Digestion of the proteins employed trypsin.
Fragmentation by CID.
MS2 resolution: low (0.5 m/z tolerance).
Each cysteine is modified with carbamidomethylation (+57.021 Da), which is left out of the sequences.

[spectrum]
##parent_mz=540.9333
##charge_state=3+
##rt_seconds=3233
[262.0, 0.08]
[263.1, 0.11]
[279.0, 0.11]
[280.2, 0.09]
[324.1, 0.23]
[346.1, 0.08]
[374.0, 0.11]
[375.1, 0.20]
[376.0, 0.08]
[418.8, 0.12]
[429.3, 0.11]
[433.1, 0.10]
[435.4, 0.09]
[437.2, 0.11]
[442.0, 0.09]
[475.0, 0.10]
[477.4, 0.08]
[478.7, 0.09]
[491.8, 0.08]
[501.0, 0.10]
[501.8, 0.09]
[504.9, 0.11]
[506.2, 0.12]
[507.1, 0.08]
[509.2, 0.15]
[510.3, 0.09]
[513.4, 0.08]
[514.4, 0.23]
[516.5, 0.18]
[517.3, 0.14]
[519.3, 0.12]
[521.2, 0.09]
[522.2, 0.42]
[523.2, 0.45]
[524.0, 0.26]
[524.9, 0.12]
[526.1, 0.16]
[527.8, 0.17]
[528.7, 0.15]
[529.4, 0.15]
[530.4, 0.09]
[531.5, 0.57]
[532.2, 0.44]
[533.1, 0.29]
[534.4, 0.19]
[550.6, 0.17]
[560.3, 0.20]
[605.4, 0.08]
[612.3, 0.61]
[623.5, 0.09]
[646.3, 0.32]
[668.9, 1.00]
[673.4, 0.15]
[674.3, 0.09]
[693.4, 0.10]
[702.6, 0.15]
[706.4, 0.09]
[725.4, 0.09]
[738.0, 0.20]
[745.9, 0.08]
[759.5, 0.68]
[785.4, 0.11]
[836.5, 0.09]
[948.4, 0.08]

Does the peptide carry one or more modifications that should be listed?
Modifications to report: none.

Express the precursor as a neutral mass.
Mass (neutral) 1619.778 Da, computed as (m/z − 1.00728) × 3.

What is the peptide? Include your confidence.
#1 HQMIDCYIQTLAK | fairly confident

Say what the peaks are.
560.3 = y5, 673.4 = y6, 836.5 = y7, 418.8 = y7 2+, 785.4 = b6, 948.4 = b7, 475.0 = b7 2+, 531.5 = b8 2+, 702.6 = b11 2+, 738.0 = b12 2+, 522.2 = b8-H2O 2+

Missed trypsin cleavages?
Count: 0.

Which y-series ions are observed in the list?
y5, y6 and y7.